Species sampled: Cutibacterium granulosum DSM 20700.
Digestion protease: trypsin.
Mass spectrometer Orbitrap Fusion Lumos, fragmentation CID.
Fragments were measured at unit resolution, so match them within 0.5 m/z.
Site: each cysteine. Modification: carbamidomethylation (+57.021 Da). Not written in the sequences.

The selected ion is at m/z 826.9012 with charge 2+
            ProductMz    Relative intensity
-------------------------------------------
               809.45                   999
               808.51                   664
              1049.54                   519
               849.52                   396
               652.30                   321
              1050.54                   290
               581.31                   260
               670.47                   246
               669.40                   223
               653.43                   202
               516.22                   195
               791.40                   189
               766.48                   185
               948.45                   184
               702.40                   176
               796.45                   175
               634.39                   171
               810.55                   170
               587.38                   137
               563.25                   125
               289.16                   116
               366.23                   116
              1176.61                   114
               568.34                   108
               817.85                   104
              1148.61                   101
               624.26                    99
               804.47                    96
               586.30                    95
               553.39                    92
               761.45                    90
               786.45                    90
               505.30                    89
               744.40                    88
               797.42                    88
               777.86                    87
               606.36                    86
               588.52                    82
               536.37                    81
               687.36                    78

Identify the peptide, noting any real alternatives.
STTSGAVTVM(+15.99)DAGAVNR - 99%

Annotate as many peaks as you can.
y2 at 289.16, b6 at 505.30, y5 at 516.22, b7-H2O at 586.30, y6 at 587.38, b8-H2O at 687.36, y7 at 702.40, b9-H2O at 786.45, b9 at 804.47, parent-H2O^2+ at 817.85, y8 at 849.52, y9 at 948.45, y10 at 1049.54, y10 isotope at 1050.54, y11 at 1148.61, b13-H2O at 1176.61

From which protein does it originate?
Bifunctional protein PyrR (pyrR, U1F354), residues 2 to 18.

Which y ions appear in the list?
y2, y5, y6, y7, y8, y9, y10 and y11.

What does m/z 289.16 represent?
That peak, m/z 289.16, is y2: the last 2 residues (NR), charge 1+.